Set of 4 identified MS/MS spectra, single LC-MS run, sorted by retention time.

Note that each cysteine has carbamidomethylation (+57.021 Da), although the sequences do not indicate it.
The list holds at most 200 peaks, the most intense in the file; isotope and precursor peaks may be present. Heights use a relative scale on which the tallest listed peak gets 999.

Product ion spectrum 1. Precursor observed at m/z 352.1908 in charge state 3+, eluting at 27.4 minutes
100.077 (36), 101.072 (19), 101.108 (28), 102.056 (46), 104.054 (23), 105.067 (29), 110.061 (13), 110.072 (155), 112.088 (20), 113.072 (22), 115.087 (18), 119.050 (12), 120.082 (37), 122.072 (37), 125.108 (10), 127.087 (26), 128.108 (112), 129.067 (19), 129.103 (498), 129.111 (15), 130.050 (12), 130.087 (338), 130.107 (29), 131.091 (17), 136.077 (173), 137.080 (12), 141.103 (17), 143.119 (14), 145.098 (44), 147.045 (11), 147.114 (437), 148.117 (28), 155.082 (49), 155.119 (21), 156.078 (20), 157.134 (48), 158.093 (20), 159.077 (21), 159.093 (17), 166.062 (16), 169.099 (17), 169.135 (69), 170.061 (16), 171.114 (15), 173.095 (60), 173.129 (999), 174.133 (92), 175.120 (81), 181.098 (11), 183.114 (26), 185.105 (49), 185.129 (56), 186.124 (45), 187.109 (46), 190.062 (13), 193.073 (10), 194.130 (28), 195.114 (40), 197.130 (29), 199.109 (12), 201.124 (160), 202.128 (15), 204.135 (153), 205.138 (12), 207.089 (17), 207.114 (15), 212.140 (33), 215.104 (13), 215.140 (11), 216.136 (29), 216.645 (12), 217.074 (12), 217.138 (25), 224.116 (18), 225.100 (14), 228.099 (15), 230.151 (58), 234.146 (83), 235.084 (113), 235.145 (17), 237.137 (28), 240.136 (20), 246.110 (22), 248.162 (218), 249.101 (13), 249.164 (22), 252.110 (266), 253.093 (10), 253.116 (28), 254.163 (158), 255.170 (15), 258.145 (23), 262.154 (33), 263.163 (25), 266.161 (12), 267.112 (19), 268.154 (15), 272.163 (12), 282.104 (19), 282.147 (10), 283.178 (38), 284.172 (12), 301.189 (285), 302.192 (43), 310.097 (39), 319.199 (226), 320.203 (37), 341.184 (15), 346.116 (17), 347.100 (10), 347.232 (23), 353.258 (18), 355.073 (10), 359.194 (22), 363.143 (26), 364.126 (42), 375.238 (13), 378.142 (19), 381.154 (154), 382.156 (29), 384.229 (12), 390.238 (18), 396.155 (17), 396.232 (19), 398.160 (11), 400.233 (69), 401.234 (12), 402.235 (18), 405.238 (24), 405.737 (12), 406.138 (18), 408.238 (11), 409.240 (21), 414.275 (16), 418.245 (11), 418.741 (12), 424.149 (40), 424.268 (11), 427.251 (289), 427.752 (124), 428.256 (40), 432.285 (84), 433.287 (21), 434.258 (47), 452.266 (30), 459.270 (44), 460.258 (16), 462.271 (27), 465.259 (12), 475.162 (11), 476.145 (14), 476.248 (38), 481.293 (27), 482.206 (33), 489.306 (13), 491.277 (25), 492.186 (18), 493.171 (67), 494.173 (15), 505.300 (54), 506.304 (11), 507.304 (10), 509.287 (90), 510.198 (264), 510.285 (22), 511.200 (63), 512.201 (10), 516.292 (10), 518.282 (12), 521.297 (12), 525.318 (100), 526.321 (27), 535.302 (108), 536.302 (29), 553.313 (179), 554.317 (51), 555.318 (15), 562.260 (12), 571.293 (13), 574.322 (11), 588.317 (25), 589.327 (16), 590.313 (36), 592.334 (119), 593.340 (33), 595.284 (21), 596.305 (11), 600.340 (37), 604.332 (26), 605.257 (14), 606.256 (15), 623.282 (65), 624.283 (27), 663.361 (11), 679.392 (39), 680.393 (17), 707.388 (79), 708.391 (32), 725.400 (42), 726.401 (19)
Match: NHEELLATK (99%)
Formula: C45H75N13O16
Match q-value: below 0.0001
Neutral mass: 1053.551 Da
Fragment annotation: 147.114 = y1; 248.162 = y2; 319.199 = y3; 432.285 = y4; 216.645 = y4²⁺; 402.235 = y7²⁺; 252.110 = b2; 381.154 = b3; 510.198 = b4; 623.282 = b5; 129.103 = y1-H2O; 130.087 = y1-NH3; 230.151 = y2-H2O; 301.189 = y3-H2O; 414.275 = y4-H2O; 235.084 = b2-NH3; 363.143 = b3-H2O; 364.126 = b3-NH3; 492.186 = b4-H2O; 493.171 = b4-NH3; 606.256 = b5-NH3; 224.116 = a2; 482.206 = a4; 595.284 = a5; 378.142 = internal HEE-H2O; 396.155 = internal HEE; 101.108 = Imm-K; 102.056 = Imm-E; 110.072 = Imm-H; 131.091 = y1-NH3 isotope; 148.117 = y1 isotope; 249.164 = y2 isotope; 253.116 = b2 isotope; 302.192 = y3-H2O isotope; 320.203 = y3 isotope; 382.156 = b3 isotope; 433.287 = y4 isotope; 494.173 = b4-NH3 isotope; 511.200 = b4 isotope; 512.201 = b4 2nd isotope; 624.283 = b5 isotope

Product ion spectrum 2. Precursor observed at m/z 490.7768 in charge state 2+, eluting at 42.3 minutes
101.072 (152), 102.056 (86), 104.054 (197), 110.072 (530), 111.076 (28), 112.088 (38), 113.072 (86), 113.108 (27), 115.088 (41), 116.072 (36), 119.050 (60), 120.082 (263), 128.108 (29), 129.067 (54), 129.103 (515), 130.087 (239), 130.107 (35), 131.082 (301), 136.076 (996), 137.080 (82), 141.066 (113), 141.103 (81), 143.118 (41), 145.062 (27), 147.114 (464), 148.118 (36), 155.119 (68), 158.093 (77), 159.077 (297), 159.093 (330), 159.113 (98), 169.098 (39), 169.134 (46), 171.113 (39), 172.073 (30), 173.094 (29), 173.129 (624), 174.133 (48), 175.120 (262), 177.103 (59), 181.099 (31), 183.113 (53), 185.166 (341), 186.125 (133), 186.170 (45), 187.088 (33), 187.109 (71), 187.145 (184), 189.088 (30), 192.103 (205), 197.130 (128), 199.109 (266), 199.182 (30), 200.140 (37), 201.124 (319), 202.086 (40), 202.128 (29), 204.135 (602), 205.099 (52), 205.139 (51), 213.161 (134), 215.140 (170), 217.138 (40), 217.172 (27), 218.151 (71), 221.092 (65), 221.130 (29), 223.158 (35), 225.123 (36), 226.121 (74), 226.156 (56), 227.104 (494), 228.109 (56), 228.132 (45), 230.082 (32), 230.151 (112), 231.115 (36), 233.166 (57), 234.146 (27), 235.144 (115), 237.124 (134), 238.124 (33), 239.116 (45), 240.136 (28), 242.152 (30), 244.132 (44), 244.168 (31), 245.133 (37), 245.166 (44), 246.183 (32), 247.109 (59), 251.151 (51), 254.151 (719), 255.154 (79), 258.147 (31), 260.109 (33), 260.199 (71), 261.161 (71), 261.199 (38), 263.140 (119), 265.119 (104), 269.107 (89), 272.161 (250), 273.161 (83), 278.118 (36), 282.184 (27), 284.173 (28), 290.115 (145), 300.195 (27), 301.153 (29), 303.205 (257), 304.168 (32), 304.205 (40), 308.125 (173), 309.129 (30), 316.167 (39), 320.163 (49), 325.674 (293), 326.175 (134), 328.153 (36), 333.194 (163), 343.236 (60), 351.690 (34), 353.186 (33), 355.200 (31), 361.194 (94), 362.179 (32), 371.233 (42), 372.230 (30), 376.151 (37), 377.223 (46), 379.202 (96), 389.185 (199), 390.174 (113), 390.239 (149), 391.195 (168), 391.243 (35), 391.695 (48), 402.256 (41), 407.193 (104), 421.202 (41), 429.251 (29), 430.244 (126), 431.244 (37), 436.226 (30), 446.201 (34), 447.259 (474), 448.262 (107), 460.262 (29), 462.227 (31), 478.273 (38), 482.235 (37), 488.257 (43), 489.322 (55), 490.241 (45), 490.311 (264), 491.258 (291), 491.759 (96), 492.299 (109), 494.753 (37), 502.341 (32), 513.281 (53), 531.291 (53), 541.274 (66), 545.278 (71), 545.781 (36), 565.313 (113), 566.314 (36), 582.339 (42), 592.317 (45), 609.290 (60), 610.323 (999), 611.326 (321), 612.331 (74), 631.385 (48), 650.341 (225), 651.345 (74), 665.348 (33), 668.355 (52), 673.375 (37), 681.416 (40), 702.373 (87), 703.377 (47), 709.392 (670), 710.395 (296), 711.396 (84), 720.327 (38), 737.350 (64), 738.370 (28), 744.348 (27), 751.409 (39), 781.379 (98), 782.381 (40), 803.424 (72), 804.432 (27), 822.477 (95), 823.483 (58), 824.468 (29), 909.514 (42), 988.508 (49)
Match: ASIVYGSVGK (99%)
Formula: C44H73N11O14
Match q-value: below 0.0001
Neutral mass: 979.539 Da
Fragment annotation: 147.114 = y1; 204.135 = y2; 303.205 = y3; 390.239 = y4; 447.259 = y5; 610.323 = y6; 709.392 = y7; 355.200 = y7²⁺; 822.477 = y8; 909.514 = y9; 159.077 = b2; 272.161 = b3; 371.233 = b4; 129.103 = y1-H2O; 130.087 = y1-NH3; 186.125 = y2-H2O; 187.109 = y2-NH3; 372.230 = y4-H2O; 429.251 = y5-H2O; 592.317 = y6-H2O; 141.066 = b2-H2O; 254.151 = b3-H2O; 131.082 = a2; 244.168 = a3; 343.236 = a4; 226.121 = internal GSV-H2O; 244.132 = internal GSV; 282.184 = internal SIV-H2O; 290.115 = internal YGS-H2O; 300.195 = internal SIV; 301.153 = internal GSVG; 308.125 = internal YGS; 320.163 = internal VYG; 407.193 = internal VYGS; 136.076 = Imm-Y; 130.107 = y1-H2O isotope; 137.080 = Imm-Y isotope; 148.118 = y1 isotope; 205.139 = y2 isotope; 255.154 = b3-H2O isotope; 309.129 = internal YGS isotope; 391.243 = y4 isotope; 448.262 = y5 isotope; 611.326 = y6 isotope; 612.331 = y6 2nd isotope; 710.395 = y7 isotope; 711.396 = y7 2nd isotope; 823.483 = y8 isotope

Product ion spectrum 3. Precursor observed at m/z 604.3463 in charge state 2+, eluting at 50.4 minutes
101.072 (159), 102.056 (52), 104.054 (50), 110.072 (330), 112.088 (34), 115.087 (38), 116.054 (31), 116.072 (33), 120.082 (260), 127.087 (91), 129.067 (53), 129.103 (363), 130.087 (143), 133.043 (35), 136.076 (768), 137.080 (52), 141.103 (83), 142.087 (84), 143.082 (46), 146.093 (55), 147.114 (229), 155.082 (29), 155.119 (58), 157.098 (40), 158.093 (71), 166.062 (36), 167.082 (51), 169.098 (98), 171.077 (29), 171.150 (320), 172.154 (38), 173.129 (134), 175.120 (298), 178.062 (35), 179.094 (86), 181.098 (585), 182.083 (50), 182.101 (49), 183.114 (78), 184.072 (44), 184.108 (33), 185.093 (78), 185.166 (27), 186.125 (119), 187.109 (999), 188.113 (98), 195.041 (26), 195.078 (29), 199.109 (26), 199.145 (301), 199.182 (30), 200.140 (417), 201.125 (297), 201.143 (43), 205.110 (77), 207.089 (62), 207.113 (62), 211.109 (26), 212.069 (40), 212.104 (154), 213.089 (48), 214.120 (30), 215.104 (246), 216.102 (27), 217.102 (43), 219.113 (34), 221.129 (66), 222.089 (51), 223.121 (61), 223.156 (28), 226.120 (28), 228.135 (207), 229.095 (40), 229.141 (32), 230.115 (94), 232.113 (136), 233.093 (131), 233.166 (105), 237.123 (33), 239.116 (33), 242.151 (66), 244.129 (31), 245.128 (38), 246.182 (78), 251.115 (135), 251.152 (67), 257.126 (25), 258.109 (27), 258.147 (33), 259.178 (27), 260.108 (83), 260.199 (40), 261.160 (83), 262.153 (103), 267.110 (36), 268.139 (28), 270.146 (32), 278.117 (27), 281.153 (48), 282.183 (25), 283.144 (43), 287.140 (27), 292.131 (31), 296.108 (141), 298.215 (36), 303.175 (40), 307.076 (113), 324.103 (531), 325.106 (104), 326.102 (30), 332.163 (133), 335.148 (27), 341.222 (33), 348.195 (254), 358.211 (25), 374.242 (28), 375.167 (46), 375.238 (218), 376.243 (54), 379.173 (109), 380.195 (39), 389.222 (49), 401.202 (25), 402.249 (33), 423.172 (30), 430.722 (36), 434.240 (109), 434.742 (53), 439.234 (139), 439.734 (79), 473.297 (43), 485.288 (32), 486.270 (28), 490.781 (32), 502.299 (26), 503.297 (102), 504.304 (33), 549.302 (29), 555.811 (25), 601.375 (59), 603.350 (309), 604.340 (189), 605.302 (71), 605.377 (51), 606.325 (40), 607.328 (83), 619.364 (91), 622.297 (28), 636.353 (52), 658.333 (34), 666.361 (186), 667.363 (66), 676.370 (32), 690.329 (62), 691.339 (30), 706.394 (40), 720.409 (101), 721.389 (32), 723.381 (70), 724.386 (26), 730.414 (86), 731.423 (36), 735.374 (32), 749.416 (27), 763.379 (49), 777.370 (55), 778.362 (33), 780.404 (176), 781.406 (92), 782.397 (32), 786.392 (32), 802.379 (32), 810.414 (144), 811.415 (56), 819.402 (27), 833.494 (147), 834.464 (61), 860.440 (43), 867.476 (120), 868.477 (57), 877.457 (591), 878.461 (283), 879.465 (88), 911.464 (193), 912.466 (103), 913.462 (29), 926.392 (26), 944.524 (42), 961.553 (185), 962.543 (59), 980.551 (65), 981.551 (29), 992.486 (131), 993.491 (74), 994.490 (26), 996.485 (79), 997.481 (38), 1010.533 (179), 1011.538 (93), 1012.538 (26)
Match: NILHEVQQVK (90%)
Formula: C53H90N16O16
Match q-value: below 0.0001
Neutral mass: 1206.678 Da
Fragment annotation: 147.114 = y1; 246.182 = y2; 374.242 = y3; 502.299 = y4; 601.375 = y5; 730.414 = y6; 867.476 = y7; 434.240 = y7²⁺; 980.551 = y8; 490.781 = y8²⁺; 228.135 = b2; 341.222 = b3; 607.328 = b5; 706.394 = b6; 129.103 = y1-H2O; 130.087 = y1-NH3; 962.543 = y8-H2O; 211.109 = b2-NH3; 200.140 = a2; 101.072 = Imm-Q; 102.056 = Imm-E; 110.072 = Imm-H; 201.143 = a2 isotope; 229.141 = b2 isotope; 434.742 = y7²⁺ isotope; 731.423 = y6 isotope; 868.477 = y7 isotope; 981.551 = y8 isotope
Likely interfering peptide: DVDPNYQLSR (2+, m/z 603.79): 175.120 = y1; 215.104 = b2; 262.153 = y2; 375.238 = y3; 503.297 = y4; 666.361 = y5; 780.404 = y6; 877.457 = y7; 992.486 = y8

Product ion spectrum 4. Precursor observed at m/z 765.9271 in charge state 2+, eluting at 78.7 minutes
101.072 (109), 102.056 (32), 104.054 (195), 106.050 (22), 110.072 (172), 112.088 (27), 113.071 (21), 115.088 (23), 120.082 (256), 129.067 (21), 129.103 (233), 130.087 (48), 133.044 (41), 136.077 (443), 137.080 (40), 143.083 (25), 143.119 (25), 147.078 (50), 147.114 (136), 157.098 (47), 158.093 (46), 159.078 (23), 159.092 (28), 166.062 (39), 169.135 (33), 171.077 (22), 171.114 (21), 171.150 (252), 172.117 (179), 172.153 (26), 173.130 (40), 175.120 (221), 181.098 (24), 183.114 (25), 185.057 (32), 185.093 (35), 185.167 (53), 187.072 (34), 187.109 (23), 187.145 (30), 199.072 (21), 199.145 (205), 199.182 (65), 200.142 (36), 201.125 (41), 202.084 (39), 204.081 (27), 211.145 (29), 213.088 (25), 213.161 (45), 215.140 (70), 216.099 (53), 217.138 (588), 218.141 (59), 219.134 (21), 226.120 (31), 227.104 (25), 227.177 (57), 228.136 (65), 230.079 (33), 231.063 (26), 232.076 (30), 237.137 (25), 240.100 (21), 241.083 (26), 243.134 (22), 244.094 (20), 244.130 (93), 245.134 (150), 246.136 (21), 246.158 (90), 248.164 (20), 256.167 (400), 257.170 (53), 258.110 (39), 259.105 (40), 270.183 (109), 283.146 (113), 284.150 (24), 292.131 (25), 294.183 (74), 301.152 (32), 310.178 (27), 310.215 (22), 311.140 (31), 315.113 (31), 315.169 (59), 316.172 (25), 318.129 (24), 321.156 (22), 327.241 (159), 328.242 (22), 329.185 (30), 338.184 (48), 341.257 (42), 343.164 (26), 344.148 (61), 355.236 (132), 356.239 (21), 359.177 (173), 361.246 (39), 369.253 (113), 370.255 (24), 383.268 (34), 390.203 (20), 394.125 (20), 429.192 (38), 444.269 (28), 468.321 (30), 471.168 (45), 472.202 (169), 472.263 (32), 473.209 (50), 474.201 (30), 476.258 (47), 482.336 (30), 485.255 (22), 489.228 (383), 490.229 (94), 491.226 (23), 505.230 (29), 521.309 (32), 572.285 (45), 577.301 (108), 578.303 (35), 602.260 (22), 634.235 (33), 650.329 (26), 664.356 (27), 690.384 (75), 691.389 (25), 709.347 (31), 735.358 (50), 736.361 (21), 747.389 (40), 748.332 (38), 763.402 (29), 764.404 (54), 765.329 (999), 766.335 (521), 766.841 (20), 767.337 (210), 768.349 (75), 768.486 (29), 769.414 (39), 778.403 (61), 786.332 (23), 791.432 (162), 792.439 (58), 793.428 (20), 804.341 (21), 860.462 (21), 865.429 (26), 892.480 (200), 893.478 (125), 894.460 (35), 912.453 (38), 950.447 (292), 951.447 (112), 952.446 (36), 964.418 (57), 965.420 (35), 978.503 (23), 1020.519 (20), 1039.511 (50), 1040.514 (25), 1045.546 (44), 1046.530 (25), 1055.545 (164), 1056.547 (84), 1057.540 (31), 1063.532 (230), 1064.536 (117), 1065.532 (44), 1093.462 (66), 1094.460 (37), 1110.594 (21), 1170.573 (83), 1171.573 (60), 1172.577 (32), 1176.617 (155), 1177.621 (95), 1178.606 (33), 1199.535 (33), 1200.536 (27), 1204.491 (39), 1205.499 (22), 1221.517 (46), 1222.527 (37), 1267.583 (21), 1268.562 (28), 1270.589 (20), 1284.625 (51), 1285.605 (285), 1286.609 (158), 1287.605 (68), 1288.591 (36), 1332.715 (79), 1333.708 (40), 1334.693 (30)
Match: VVGVILGDNSTDTIK (99%)
Formula: C66H115N17O24
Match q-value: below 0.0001
Neutral mass: 1529.840 Da
Fragment annotation: 147.114 = y1; 361.246 = y3; 664.356 = y6; 778.403 = y7; 950.447 = y9; 1063.532 = y10; 1176.617 = y11; 1332.715 = y13; 199.145 = b2; 256.167 = b3; 355.236 = b4; 468.321 = b5; 129.103 = y1-H2O; 130.087 = y1-NH3; 171.150 = a2; 327.241 = a4; 270.183 = internal GVI; 318.129 = internal TDT; 369.253 = internal VGVI; 383.268 = internal GVIL; 172.153 = a2 isotope; 257.170 = b3 isotope; 328.242 = a4 isotope; 356.239 = b4 isotope; 370.255 = internal VGVI isotope; 951.447 = y9 isotope; 952.446 = y9 2nd isotope; 1064.536 = y10 isotope; 1065.532 = y10 2nd isotope; 1177.621 = y11 isotope; 1333.708 = y13 isotope
Likely interfering peptide: FYQENDYSFYR (2+, m/z 766.33): 175.120 = y1; 311.140 = b2; 338.184 = y2; 485.255 = y3; 572.285 = y4; 964.418 = y7; 1093.462 = y8; 1221.517 = y9

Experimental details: Sample organism: Candida albicans. Digestion was done with trypsin. Spectra were acquired by HCD fragmentation; the instrument was LTQ Orbitrap Elite.